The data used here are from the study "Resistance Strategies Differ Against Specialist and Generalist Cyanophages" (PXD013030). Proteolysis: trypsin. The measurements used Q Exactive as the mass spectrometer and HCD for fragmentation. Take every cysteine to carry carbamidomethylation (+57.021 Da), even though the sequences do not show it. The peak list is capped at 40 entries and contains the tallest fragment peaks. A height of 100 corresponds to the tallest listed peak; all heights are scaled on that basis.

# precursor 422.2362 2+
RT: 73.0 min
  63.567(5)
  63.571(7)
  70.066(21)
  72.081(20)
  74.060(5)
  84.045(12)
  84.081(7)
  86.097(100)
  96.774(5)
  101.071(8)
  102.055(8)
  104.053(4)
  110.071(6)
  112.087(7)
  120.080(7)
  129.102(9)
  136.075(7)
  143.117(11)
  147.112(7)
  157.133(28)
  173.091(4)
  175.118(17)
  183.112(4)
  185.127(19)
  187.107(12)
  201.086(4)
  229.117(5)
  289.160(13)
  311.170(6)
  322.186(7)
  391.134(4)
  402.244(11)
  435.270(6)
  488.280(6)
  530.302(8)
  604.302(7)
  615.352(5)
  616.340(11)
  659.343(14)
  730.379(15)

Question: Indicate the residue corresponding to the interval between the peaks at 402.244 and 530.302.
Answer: A residue mass of 128.059, that of glutamine (Q), matches the observed gap of 128.058.

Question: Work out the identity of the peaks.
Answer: y1+ +R 175.118; y3+ +GG 289.160; y4+ +L 402.244; y5+ +Q 530.302; y6+ +E 659.343; y7+ +A 730.379; b2+ +LA 185.127; a2+ 157.133; internal AE-CO 173.091; internal AE 201.086; immonium E-H2O 84.045; immonium L/I 86.097; immonium Q 101.071; immonium E 102.055; immonium R-NH3 112.087

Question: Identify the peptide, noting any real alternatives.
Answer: LAEQLGGR - near certain, 99%

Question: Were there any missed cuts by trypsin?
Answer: Zero.

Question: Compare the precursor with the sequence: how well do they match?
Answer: By calculation the m/z is 422.2378, which means an error of -3.8 ppm.